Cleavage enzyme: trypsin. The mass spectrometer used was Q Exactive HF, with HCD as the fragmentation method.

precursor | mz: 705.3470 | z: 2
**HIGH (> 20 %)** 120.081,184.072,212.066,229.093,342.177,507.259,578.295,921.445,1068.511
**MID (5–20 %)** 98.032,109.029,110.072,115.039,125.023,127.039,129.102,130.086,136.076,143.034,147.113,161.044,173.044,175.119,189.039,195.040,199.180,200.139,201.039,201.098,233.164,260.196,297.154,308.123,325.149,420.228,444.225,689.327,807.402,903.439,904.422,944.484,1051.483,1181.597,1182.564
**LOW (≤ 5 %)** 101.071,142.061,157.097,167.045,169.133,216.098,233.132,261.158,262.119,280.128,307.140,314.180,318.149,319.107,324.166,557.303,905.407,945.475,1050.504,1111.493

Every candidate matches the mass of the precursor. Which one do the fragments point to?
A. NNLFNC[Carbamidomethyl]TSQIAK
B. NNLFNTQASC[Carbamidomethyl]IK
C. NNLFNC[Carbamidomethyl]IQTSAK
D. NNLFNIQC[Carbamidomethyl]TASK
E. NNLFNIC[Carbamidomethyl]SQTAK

Pick B, NNLFNTQASC[Carbamidomethyl]IK. For the b and y ions, the match counts are 7 for A, 12 for B, 7 for C, 7 for D and 7 for E.

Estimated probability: 99%
Fragment ions: 229.09 b2, 342.18 b3, 1068.51 y9, 921.45 y8, 212.07 b2-NH3, 507.26 y4, 120.08 imm. F, 578.30 y5, 807.40 y7, 129.10 y1-H2O, 325.15 b3-NH3, 147.11 y1, 420.23 y3, 904.42 y8-NH3, 1181.60 y10, 201.10 a2, 130.09 y1-NH3, 1051.48 y9-NH3, 689.33 y6-NH3, 260.20 y2, 233.16 int(LF-CO), 903.44 b8, 314.18 a3, 216.10 int(NT), 101.07 imm. Q, 262.12 int(FN), 319.11 int(ASC[Carbamidomethyl]), 324.17 b3-H2O, 1050.50 y9-H2O, 261.16 int(LF)